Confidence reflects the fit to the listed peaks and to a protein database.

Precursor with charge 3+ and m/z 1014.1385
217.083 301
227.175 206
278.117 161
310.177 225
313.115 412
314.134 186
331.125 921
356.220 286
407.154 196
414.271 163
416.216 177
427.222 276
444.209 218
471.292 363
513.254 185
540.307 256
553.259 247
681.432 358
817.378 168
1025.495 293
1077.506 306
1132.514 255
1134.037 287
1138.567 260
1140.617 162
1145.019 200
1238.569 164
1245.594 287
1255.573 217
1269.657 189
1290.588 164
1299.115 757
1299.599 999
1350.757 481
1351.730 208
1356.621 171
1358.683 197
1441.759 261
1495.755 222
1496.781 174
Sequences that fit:
- DTNISNEINDEYHHLISDITYNEYK 0.99
PTMs: none; Molecular formula: C132H194N34O49; Precursor error: +6.7 ppm; Matched intensity: 50%; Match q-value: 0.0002; Neutral mass: 3039.394 Da; Order taken from the database: D1-T2, N6-E7, N9-H13, S17-I19, T20-Y21, N22-E23, Y24-K25
Peak identities: 331.125 = b3; 1299.115 = y21²⁺; 313.115 = b3-H2O; 1077.506 = y17²⁺; 217.083 = b2; 1134.037 = y18²⁺; 1245.594 = y10; 1132.514 = y9; 553.259 = y4; 310.177 = y2; 1495.755 = y12; 444.209 = b4; 1255.573 = y20²⁺; 227.175 = internal-LI; 1358.683 = y11; 407.154 = internal-YNE; 416.216 = a4; 817.378 = y6; 1290.588 = y21-NH3²⁺
Further peaks fit a co-eluting peptide: SPELIGAGDQGIM(+15.99)FGYATDETENYMPLTHHYATLLGK [z=4] - 314.134 = b3; 427.222 = b4; 540.307 = b5; 1025.495 = b11; 1140.617 = y10; 1350.757 = y12

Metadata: Cleaved with trypsin. Which fragmentation method? HCD.